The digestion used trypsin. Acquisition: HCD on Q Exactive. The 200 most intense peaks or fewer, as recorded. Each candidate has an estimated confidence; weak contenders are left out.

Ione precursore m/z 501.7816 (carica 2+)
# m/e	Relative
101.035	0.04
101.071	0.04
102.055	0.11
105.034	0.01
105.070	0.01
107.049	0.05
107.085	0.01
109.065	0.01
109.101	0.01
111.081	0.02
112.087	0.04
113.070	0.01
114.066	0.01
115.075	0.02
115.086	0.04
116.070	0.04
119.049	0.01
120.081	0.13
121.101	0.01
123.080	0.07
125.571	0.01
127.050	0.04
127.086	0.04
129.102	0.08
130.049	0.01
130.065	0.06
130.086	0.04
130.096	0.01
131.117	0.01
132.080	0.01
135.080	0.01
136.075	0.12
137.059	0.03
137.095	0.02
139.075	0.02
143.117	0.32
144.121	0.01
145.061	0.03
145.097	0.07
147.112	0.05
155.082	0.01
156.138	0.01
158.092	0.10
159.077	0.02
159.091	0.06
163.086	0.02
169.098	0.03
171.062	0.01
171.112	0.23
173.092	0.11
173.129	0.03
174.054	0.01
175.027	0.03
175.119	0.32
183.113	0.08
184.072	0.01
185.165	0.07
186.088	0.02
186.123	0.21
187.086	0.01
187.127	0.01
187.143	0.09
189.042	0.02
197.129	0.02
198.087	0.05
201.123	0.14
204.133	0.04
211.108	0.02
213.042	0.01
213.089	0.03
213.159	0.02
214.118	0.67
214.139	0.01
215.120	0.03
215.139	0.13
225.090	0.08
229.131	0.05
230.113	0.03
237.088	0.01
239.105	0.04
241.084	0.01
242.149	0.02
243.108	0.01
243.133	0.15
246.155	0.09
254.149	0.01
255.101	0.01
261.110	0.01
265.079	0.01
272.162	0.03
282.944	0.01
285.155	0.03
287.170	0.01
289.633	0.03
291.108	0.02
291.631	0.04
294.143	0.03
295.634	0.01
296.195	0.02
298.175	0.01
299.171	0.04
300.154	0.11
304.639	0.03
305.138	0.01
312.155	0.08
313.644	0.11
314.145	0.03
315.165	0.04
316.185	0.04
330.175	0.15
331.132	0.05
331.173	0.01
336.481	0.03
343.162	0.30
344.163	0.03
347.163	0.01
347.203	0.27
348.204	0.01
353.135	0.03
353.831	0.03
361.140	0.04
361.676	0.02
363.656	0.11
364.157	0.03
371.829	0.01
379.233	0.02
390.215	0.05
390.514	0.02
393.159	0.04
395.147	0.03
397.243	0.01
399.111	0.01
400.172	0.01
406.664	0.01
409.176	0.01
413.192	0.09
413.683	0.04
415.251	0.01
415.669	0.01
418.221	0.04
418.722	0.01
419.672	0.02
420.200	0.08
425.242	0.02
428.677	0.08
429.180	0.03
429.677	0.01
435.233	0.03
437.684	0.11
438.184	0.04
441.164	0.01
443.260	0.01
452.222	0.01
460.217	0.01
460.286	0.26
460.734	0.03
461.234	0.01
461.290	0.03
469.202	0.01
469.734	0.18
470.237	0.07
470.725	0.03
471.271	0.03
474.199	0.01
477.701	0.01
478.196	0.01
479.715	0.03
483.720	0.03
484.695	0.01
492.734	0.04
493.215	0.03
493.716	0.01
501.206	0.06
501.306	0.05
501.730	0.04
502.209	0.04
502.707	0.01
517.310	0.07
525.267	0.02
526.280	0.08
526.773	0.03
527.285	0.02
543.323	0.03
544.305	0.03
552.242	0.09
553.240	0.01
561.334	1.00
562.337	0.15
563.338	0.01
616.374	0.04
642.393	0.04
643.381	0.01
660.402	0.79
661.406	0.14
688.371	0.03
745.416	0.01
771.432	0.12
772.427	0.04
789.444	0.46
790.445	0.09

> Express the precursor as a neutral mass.
Computed: 1001.549 Da. Method: (m/z − 1.00728) × 2.

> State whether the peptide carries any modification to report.
Yes, report carbamylation on the N-terminus.

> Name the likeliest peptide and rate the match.
(carb)-GLEVTITAR
Assignment confidence: 0.85

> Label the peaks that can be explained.
101.035	b1
102.055	imm(E)
112.087	imm(R-NH3)
145.097	internal TA-CO
155.082	internal TA-H2O
158.092	y1-NH3
173.092	internal TA
173.129	internal VT-CO
175.119	y1
183.113	internal VT-H2O
186.123	a2
187.127	a2 isotope
187.143	internal TI-CO
197.129	internal TI-H2O
201.123	internal VT
214.118	b2
215.120	b2 isotope
215.139	internal TI
229.131	y2-NH3
243.133	internal LE
246.155	y2
272.162	y5-H2O^2
298.175	internal TIT-H2O
315.165	a3
316.185	internal TIT
330.175	y3-NH3
343.162	b3
344.163	b3 isotope
347.203	y3
348.204	y3 isotope
415.251	internal VTIT
443.260	y4-NH3
460.286	y4
461.290	y4 isotope
525.267	b5-H2O
543.323	y5-H2O
544.305	y5-NH3
561.334	y5
562.337	y5 isotope
563.338	y5 2nd isotope
642.393	y6-H2O
643.381	y6-NH3
660.402	y6
661.406	y6 isotope
771.432	y7-H2O
789.444	y7
790.445	y7 isotope

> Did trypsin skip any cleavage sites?
No, none.

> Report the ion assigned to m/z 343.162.
It is b3 at m/z 343.162: the first 3 residues (GLE), charge 1+.